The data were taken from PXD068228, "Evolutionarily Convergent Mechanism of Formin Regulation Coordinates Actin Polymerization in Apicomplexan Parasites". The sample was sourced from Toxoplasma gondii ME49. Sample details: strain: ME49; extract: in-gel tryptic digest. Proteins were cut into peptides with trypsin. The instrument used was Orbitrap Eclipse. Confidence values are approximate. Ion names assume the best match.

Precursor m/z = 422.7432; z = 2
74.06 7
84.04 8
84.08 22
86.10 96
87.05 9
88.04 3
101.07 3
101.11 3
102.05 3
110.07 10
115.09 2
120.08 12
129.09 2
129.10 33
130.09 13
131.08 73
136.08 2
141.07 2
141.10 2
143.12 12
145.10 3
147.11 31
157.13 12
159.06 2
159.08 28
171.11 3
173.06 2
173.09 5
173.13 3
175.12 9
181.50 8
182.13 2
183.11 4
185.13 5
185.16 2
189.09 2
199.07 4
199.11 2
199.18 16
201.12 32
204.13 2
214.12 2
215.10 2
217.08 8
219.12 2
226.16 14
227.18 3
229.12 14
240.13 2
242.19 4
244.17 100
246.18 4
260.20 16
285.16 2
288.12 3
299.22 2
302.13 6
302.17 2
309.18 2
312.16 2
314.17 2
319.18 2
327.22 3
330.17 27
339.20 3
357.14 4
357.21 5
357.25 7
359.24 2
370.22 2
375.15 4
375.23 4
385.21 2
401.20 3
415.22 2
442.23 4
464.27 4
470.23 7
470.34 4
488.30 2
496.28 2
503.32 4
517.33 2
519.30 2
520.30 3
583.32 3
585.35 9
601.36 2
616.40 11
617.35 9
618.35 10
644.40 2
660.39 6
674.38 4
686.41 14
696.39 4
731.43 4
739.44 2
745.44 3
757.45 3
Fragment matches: [(147.11, "y1"), (244.17, "y2"), (357.25, "y3"), (470.34, "y4"), (686.41, "y6"), (757.45, "y7"), (159.08, "b2"), (375.15, "b4"), (129.10, "y1-H2O"), (130.09, "y1-NH3"), (226.16, "y2-H2O"), (739.44, "y7-H2O"), (370.22, "y7-H2O 2+"), (141.07, "b2-H2O"), (357.14, "b4-H2O"), (470.23, "b5-H2O"), (583.32, "b6-H2O"), (131.08, "a2"), (145.10, "AT-CO internal"), (173.09, "AT internal"), (189.09, "TD-CO internal"), (199.07, "TD-H2O internal"), (199.18, "II-CO internal"), (201.12, "DI-CO internal"), (217.08, "TD internal"), (227.18, "II internal"), (229.12, "DI internal"), (288.12, "ATD internal"), (312.16, "TDI-H2O internal"), (330.17, "TDI internal"), (401.20, "ATDI internal"), (74.06, "T immonium"), (84.08, "K-NH3 immonium"), (86.10, "L/I immonium"), (88.04, "D immonium"), (101.11, "K immonium")]
Assignment: SATDIIPK
Match confidence: near certain, 99%
Modified residues: none
Molecular formula: C37H65N9O13
Explained intensity: 68%
Order not shown by the fragments: T3-D4